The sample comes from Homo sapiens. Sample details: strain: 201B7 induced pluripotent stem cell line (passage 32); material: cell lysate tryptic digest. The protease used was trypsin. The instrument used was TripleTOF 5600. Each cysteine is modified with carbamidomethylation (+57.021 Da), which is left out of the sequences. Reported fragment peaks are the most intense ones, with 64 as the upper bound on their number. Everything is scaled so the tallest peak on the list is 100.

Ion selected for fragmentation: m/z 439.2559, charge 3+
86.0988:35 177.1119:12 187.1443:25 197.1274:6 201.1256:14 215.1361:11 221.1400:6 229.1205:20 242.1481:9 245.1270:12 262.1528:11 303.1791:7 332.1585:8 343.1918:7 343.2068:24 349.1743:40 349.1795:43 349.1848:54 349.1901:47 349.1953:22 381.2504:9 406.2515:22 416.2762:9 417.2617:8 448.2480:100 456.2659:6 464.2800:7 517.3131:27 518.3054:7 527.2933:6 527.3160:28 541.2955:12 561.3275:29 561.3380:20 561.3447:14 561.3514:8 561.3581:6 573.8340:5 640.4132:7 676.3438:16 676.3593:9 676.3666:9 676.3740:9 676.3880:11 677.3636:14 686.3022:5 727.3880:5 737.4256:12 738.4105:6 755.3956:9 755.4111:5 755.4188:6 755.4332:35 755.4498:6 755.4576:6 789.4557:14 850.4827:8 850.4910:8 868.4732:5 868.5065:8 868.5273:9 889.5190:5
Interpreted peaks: 262.1528 is y2 +SR; 349.1848 is y3 +S; 448.2480 is y4 +V; 561.3380 is y5 +L; 676.3593 is y6 +D; 789.4557 is y7 +L; 215.1361 is b2 +TL; 343.1918 is b3 +Q; 527.3160 is b5 +LA; 640.4132 is b6 +L; 755.4332 is b7 +D; 868.5065 is b8 +L; 245.1270 is y2-NH3; 332.1585 is y3-NH3; 197.1274 is b2-H2O; 737.4256 is b7-H2O; 738.4105 is b7-NH3; 850.4910 is b8-H2O; 187.1443 is a2; 229.1205 is internal-LD; 242.1481 is internal-LQ; 86.0988 is imm(L/I)
Proposed sequence: TLQLALDLVSSR
Match probability: 0.99
Chemical formula: C57H102N16O19
Monoisotopic mass: 1314.7507 Da
Mass error: -3.7 ppm
Share of listed intensity explained: 46%
Cleavages seen: 8 of 11
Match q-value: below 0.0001
Protein: Coatomer subunit beta (COPB1, P53618)
Location: 340-351
Taxon: Homo sapiens
Neutral mass: 1314.746 Da